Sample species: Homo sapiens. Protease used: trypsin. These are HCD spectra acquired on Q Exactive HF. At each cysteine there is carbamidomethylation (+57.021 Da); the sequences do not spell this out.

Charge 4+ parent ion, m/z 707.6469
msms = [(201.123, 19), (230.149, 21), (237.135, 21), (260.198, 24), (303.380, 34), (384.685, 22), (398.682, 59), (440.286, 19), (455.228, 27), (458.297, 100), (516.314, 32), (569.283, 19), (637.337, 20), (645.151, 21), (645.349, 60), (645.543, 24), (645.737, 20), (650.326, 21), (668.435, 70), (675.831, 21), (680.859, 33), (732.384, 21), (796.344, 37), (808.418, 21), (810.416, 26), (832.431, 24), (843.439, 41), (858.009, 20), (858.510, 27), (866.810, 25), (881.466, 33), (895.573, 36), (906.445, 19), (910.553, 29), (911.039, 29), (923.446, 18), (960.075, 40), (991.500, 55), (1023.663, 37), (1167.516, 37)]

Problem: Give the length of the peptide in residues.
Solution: Length: 25 residues.

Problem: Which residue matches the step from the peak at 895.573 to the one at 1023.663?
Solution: The spacing of 128.090 matches lysine (K), whose residue mass is 128.095.

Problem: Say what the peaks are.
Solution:
- 260.20: y_2
- 458.30: y_4
- 668.44: y_6
- 895.57: y_8
- 1023.66: y_9
- 910.55: y_16^2
- 960.08: y_17^2
- 866.81: y_23^3
- 230.15: b_2
- 796.34: b_7
- 398.68: b_7^2
- 455.23: b_8^2
- 569.28: b_10^2
- 675.83: b_12^2
- 732.38: b_13^2
- 440.29: y_4-H2O
- 991.50: b_9-NH3

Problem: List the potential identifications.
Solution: TKENDAHLVEVNLNNIKNIPIPTLK, confident